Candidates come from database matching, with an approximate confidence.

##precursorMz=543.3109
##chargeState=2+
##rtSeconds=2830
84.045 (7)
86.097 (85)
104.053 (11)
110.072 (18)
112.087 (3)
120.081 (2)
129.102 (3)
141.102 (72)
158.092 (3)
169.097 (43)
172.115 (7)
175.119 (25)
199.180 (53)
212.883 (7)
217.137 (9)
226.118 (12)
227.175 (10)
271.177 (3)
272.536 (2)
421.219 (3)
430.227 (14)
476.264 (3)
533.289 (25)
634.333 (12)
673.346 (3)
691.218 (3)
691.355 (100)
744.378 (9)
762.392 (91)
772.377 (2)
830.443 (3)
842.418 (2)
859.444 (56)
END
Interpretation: LIPAGTGGMLR
Confidence: 0.99
Precursor error: +0.9 ppm; Share of listed intensity explained: 91%; Bond coverage: 7 of 10; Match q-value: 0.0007; Neutral mass: 1084.607 Da
Matched peaks: immonium L/I = 86.097; immonium M = 104.053; immonium R-NH3 = 112.087; internal PA-CO = 141.102; y1-NH3 = 158.092; internal PA = 169.097; y1 = 175.119; a2 = 199.180; internal PAG = 226.118; b2 = 227.175; y2-NH3 = 271.177; y9-H2O^2+ = 421.219; y9^2+ = 430.227; y4 = 476.264; y5 = 533.289; y6 = 634.333; y7-H2O = 673.346; y7 = 691.355; y8-H2O = 744.378; y8 = 762.392; y9-NH3 = 842.418; y9 = 859.444

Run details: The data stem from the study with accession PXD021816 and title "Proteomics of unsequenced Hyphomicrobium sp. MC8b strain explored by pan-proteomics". Organism: Hyphomicrobium sp. MC8b. Sample details: strain: MC8b; material: cells; medium: mineral minimal medium; time: exponential phase; genome: PRJEB40967. Protein digestion was performed with trypsin. Acquisition was done on Q Exactive HF.